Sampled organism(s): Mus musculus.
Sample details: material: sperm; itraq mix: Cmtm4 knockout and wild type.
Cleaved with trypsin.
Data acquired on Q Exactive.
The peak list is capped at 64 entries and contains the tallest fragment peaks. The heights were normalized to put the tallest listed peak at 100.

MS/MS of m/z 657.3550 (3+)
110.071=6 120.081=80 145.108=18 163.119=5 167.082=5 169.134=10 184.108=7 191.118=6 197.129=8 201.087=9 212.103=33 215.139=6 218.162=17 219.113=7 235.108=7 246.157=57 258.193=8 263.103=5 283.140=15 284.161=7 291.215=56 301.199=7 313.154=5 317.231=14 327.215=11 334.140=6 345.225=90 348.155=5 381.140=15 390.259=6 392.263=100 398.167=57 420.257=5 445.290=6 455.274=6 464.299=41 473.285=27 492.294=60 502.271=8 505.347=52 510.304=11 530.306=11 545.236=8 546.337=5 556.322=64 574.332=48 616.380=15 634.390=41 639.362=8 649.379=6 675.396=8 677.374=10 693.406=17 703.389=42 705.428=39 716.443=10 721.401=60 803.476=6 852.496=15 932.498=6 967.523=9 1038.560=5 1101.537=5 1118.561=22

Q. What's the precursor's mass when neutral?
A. With 1.00728 as the proton mass, (m/z − 1.00728) × 3 = 1969.043 Da.

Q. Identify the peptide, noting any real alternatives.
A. [+144.1021]-LSQTFPNADFAEITK[+144.1021]
Estimated probability: 99%

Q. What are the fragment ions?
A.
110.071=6[n/a] 120.081=80[F immonium] 145.108=18[intact tag] 163.119=5[n/a] 167.082=5[n/a] 169.134=10[n/a] 184.108=7[internal PN-CO] 191.118=6[internal FA-CO] 197.129=8[internal IT-H2O] 201.087=9[internal AE] 212.103=33[internal PN] 215.139=6[internal IT] 218.162=17[n/a] 219.113=7[internal FA] 235.108=7[internal DF-CO] 246.157=57[n/a] 258.193=8[b1] 263.103=5[internal DF] 283.140=15[internal PNA] 284.161=7[n/a] 291.215=56[y1] 301.199=7[n/a] 313.154=5[n/a] 317.231=14[a2] 327.215=11[b2-H2O] 334.140=6[internal ADF] 345.225=90[b2] 348.155=5[internal FAE] 381.140=15[n/a] 390.259=6[n/a] 392.263=100[y2] 398.167=57[internal PNAD] 420.257=5[n/a] 445.290=6[a3] 455.274=6[b3-H2O] 464.299=41[n/a] 473.285=27[b3] 492.294=60[n/a] 502.271=8[n/a] 505.347=52[y3] 510.304=11[n/a] 530.306=11[n/a] 545.236=8[internal PNADF] 546.337=5[a4] 556.322=64[b4-H2O] 574.332=48[b4] 616.380=15[y4-H2O] 634.390=41[y4] 639.362=8[n/a] 649.379=6[n/a] 675.396=8[n/a] 677.374=10[n/a] 693.406=17[a5] 703.389=42[b5-H2O] 705.428=39[y5] 716.443=10[n/a] 721.401=60[b5] 803.476=6[n/a] 852.496=15[y6] 932.498=6[b7] 967.523=9[y7] 1038.560=5[y8] 1101.537=5[b9-NH3] 1118.561=22[b9]

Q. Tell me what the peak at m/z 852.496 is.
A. mz=852.496; ion=y6; description=the last 6 residues (FAEITK), charge 1+

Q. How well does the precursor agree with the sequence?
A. That is an error of +1.6 ppm, since the calculated m/z is 657.3540.

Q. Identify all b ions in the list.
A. b1, b2, b3, b4, b5, b7 and b9.

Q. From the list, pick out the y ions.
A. y1, y2, y3, y4, y5, y6, y7 and y8.